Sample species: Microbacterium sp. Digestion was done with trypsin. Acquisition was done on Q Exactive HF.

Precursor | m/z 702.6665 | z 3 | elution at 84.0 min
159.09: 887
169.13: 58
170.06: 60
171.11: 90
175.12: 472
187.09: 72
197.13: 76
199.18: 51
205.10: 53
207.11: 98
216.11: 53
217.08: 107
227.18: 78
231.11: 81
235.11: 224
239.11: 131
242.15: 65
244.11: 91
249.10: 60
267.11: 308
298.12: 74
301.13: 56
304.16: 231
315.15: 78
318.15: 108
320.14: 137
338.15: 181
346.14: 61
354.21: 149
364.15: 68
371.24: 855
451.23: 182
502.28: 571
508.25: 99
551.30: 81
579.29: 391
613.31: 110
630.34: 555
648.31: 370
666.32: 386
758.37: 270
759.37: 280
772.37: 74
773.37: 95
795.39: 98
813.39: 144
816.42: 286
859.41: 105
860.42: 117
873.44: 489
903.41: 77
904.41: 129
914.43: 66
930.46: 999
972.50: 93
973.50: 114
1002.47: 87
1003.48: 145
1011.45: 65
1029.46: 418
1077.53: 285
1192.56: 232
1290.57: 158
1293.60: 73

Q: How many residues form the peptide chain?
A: Length: 19 residues.

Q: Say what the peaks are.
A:
y1: 175.12
y3: 371.24
y4: 502.28
y5: 630.34
y6: 816.42
y7: 873.44
y8: 930.46
y9: 1077.53
y10: 1192.56
y11: 1293.60
b2: 267.11
b3: 338.15
b4: 451.23
b5: 508.25
b6: 579.29
b7: 666.32
b8: 813.39
b9: 914.43
b10: 1029.46
b13: 1290.57
y3-NH3: 354.21
y5-NH3: 613.31
b2-H2O: 249.10
b3-H2O: 320.14
b7-H2O: 648.31
b8-H2O: 795.39
b10-H2O: 1011.45
a2: 239.11
a6: 551.30
int. PV-CO: 169.13
int. LG: 171.11
int. PV: 197.13
int. FG: 205.10
int. SF-CO: 207.11
int. GW-CO: 216.11
int. TD: 217.08
int. SF: 235.11
int. ALG: 242.15
int. GW: 244.11
int. GGW: 301.13
int. WQ: 315.15
int. FTD-H2O: 346.14
int. FTD: 364.15
Imm-W: 159.09

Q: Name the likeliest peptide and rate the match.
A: HEALGASFTDFGGWQMPVR
ID confidence: 0.99

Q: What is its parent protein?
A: Glycine cleavage system protein T (NMQ05_11875, A0ACD4B2Q3, Microbacterium maritypicum), residues 13 to 31 (shared; other genes: 1).

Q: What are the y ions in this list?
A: y1, y3, y4, y5, y6, y7, y8, y9, y10 and y11.

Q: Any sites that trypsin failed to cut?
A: No site was missed.